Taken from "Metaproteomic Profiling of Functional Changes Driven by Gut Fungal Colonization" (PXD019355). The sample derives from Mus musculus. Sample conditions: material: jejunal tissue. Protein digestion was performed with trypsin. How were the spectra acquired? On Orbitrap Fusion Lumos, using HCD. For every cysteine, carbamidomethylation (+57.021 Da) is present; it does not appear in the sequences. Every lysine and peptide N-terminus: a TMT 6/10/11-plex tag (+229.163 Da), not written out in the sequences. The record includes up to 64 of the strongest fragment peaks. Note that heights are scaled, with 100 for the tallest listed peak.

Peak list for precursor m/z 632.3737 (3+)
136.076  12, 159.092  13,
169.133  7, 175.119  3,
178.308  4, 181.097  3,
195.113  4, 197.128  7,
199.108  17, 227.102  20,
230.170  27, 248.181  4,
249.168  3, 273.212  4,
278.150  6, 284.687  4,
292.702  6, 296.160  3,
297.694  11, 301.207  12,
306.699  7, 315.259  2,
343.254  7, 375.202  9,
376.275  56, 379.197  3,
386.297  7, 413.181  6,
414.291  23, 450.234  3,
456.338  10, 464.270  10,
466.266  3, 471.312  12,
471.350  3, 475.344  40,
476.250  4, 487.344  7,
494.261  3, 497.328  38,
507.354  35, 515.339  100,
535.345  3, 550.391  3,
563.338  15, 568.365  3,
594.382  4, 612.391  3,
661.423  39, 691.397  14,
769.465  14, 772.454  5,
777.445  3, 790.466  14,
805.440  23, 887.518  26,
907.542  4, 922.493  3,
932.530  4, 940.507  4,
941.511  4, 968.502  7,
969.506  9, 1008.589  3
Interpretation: ALTPPPTTPEWVK
Reliability: 99%
Elemental formula: C84[13C]8H145N17[15N]2O23 | Theoretical neutral mass: 1894.0970 Da | Mass error: +1.2 ppm | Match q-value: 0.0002 | Peptide ends: one end was not made by the enzyme
Ions assigned: 376.275 y(1), 475.344 y(2), 661.423 y(3), 790.466 y(4), 887.518 y(5), 301.207 b(1), 414.291 b(2), 515.339 b(3), 612.391 b(4), 907.542 b(7), 1008.589 b(8), 772.454 y(4)-H2O, 497.328 b(3)-H2O, 594.382 b(4)-H2O, 273.212 a(1), 386.297 a(2), 487.344 a(3), 181.097 int. TP-H2O, 195.113 int. PP, 199.108 int. TP, 227.102 int. PE, 278.150 int. TPP-H2O, 296.160 int. TPP, 413.181 int. PEW, 494.261 int. PPPTT, 159.092 immonium W, 230.170 whole tag